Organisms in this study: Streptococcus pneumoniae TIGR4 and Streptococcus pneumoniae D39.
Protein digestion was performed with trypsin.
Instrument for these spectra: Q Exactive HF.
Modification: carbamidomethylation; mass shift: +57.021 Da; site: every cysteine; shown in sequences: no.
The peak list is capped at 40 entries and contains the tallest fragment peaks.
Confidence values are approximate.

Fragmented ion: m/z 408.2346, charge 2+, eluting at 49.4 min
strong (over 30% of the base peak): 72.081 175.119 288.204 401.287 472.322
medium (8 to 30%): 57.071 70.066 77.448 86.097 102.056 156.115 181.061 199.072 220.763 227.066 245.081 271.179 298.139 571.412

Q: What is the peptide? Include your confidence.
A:
1. EDVALIR, probability 99%

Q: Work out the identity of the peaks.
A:
72.08 → V immonium
175.12 → y1
472.32 → y4
401.29 → y3
288.20 → y2
86.10 → L/I immonium
227.07 → b2-H2O
271.18 → y2-NH3
102.06 → a1
245.08 → b2

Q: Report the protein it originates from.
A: Adenylosuccinate lyase (purB, A0A0H2ZQC4, Streptococcus pneumoniae), residues 43 to 49.

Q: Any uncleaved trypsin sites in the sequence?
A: None.